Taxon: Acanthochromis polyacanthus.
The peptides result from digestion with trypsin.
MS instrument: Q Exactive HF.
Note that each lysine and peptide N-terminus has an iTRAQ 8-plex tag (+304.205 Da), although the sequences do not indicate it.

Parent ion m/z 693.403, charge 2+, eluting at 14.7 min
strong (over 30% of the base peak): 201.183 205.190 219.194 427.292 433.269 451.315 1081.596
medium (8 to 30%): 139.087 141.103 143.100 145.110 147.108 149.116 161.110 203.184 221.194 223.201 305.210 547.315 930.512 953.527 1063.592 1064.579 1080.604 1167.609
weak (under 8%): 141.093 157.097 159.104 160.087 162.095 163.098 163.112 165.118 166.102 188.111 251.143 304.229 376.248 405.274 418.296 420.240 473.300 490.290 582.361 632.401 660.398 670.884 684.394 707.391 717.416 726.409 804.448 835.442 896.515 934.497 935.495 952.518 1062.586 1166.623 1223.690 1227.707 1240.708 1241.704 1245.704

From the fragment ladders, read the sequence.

At charge 2+, a precursor m/z of 693.403 gives a neutral mass of 1384.791 Da.

Beginning at water plus a proton (19.018), read the y ions from the C-terminus:
y1 451.315: +432.297 = K(+304.21)
y2 582.361: +131.046 = M
y4 726.409: +144.048 = possibly G + S (order not shown)
y6 896.515: +170.106 = possibly A + V, or G + L/I (order not shown)
y7 953.527: +57.012 = G
Gap from the last y ion to MH+: 432.27 = Q with the terminal +304.21

Take a proton (1.007) as the start and read the b series from the N-terminus:
b1 433.269: +432.262 = Q with the terminal +304.21
b2 490.290: +57.021 = G
b3 547.315: +57.025 = G
b4 660.398: +113.083 = L/I
b5 717.416: +57.018 = G
b6 804.448: +87.032 = S
b7 935.495: +131.047 = M
Last b -> MH+ - H2O (whole peptide): 432.29 = K(+304.21)

The match is QGGLGSMK (calculated mass 1384.796 Da). The steps do not tell L from I, so the letters chosen there are not shown by the ladders.

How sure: very high, 99%
Identified fragments:
* 451.315 = y1
* 582.361 = y2
* 726.409 = y4
* 896.515 = y6
* 953.527 = y7
* 433.269 = b1
* 490.290 = b2
* 547.315 = b3
* 660.398 = b4
* 717.416 = b5
* 804.448 = b6
* 935.495 = b7
* 405.274 = a1
* 632.401 = a4
* 684.394 = parent-H2O^2
* 305.210 = whole tag